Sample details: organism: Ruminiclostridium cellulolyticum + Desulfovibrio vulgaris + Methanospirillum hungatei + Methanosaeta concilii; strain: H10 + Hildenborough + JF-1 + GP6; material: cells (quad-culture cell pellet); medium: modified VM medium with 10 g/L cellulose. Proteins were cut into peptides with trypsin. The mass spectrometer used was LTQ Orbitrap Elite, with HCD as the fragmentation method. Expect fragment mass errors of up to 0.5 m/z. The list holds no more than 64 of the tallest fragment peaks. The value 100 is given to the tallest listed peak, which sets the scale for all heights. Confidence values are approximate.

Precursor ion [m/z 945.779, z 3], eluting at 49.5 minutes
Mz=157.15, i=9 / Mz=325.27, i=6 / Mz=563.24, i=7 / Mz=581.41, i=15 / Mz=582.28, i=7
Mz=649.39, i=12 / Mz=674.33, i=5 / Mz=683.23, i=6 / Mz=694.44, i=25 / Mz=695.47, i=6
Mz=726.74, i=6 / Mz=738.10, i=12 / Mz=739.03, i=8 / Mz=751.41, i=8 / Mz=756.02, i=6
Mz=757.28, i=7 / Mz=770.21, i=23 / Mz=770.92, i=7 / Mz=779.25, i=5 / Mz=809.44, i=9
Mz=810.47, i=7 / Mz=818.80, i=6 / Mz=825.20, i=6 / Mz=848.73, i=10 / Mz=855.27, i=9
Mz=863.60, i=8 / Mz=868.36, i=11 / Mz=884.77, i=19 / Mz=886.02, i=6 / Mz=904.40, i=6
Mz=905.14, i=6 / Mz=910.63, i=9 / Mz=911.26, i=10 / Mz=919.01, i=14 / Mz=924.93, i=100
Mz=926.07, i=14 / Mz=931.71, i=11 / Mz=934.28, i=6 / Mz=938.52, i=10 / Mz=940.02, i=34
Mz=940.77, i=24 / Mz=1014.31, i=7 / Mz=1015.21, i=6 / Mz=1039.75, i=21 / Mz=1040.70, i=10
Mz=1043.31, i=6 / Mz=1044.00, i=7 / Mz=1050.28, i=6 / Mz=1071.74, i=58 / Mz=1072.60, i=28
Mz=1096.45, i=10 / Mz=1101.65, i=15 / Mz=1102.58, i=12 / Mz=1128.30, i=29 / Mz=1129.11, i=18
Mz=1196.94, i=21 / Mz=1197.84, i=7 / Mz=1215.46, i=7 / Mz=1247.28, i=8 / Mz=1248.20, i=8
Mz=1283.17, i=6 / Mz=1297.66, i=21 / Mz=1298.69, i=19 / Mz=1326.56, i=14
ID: AISATHIGPYETM[+15.9949]QPVYEAIESYAR and a sodium ion in place of a proton (+21.982 Da), position not fixed by the fragments (0.90)
Species: Ruminiclostridium cellulolyticum
Peak labels:
157.15 a2 or y1-H2O
325.27 b4-H2O
563.24 b6-H2O
581.41 b6
582.28 b6 iso1
649.39 y11^2
694.44 b7
695.47 b7 iso1
751.41 b8
770.21 b14^2
809.44 y7
848.73 b9
868.36 b16^2
884.77 y23^3
938.52 y8
940.02 parent-H2O^3
1014.31 b18^2
1043.31 y17^2
1071.74 y18^2
1101.65 y9
1102.58 y9 iso1
1128.30 y19^2
1196.94 y20^2
1247.28 y21^2
1297.66 y11
1298.69 y11 iso1
1326.56 y23^2